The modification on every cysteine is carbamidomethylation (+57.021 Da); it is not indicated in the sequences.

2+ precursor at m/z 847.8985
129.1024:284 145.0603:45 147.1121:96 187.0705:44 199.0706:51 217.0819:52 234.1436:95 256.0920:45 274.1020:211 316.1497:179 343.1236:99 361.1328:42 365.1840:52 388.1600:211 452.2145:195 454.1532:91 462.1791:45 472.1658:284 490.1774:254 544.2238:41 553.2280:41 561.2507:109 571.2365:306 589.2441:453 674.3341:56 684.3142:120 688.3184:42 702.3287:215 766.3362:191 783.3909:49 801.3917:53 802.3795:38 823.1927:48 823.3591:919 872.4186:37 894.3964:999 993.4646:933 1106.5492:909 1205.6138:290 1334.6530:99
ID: SGESEVIVAGGQESMSK (prob. 0.99)
PTMs: none
Elemental formula: C68H115N19O29S
Error: -0.3 ppm
Explained intensity: 93%
Bonds covered: 13 of 16
Protein: Uncharacterized protein (100123392, A0A7M7G7D5)
Location: 107-123
Observed mass: 1693.782 Da
Fragment ions:
  129.1024 y(1)-18
  145.0603 b(2)
  147.1121 y(1)
  187.0705 int. GE
  199.0706 int. ES-18
  217.0819 int. ES
  234.1436 y(2)
  256.0920 b(3)-18
  274.1020 b(3)
  316.1497 int. SEV
  343.1236 b(4)-18
  361.1328 b(4)
  365.1840 y(3)
  452.2145 y(4)
  462.1791 a(5)
  472.1658 b(5)-18
  490.1774 b(5)
  561.2507 a(6)
  571.2365 b(6)-18
  589.2441 b(6)
  674.3341 a(7)
  684.3142 b(7)-18
  702.3287 b(7)
  766.3362 y(7)
  783.3909 b(8)-18
  801.3917 b(8)
  823.3591 y(8)
  894.3964 y(9)
  993.4646 y(10)
  1106.5492 y(11)
  1205.6138 y(12)
  1334.6530 y(13)

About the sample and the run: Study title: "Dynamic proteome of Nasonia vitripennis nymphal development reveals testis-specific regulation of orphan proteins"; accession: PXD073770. Organism of origin: Nasonia vitripennis. Proteins were cut into peptides with trypsin. Measured on Q Exactive HF.